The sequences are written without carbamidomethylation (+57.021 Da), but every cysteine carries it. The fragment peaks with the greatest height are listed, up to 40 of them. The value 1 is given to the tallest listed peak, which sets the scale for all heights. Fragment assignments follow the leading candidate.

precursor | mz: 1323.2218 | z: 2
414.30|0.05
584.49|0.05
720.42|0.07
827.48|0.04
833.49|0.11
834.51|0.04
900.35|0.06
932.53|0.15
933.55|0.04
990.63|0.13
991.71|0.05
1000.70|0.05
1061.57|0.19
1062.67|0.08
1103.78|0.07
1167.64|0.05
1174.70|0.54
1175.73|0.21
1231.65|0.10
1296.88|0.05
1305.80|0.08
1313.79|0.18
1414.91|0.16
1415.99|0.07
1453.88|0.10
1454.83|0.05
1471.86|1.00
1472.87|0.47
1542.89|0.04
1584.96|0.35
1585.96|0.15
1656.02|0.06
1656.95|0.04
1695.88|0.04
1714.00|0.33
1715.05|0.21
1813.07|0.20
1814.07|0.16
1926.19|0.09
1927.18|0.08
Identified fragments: 414.30 = y4, 584.49 = y6, 827.48 = y8, 990.63 = y9, 1103.78 = y10, 1313.79 = y12, 1414.91 = y13, 1471.86 = y14, 1584.96 = y15, 1714.00 = y16, 1813.07 = y17, 1926.19 = y18, 720.42 = b6, 833.49 = b7, 932.53 = b8, 1061.57 = b9, 1174.70 = b10, 1231.65 = b11, 1542.89 = b14, 1656.02 = b15, 1296.88 = y12-NH3, 1453.88 = y14-H2O, 1695.88 = y16-H2O, 834.51 = b7 13C, 933.55 = b8 13C, 991.71 = y9 13C, 1062.67 = b9 13C, 1175.73 = b10 13C, 1415.99 = y13 13C, 1472.87 = y14 13C, 1585.96 = y15 13C, 1656.95 = b15 13C, 1715.05 = y16 13C, 1814.07 = y17 13C, 1927.18 = y18 13C
Possible peptides:
1) VKDYVDIVEIGTPIIYNEGLPAVK: 0.99
PTMs: none; Formula: C123H197N27O37; Theoretical neutral mass: 2644.4364 Da; Error: -2.8 ppm; Backbone bonds with an ion: 12 of 23; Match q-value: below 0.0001; From protein: 3-hexulose-6-phosphate synthase (SAV0570, Q99W39); Taxon: Staphylococcus aureus; Precursor neutral mass: 2644.429 Da

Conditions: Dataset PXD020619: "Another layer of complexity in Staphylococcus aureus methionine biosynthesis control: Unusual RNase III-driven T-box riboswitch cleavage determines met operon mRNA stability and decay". Sampled organism(s): Staphylococcus aureus subsp. aureus str. Newman. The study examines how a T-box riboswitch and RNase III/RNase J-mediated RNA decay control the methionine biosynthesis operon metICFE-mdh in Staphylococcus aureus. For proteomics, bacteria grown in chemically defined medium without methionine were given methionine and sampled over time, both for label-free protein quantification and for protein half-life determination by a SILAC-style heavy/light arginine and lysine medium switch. The sample: strain: Newman; material: cells; medium: chemically defined medium without methionine; treatment: methionine addition after methionine deprivation; dose: 10 mM methionine; time: 60 min after methionine addition; method: Orbitrap Elite, label-free. The proteins were cleaved with trypsin. Fragmentation method: CID. Low-resolution MS/MS; allow 0.5 m/z on fragment masses.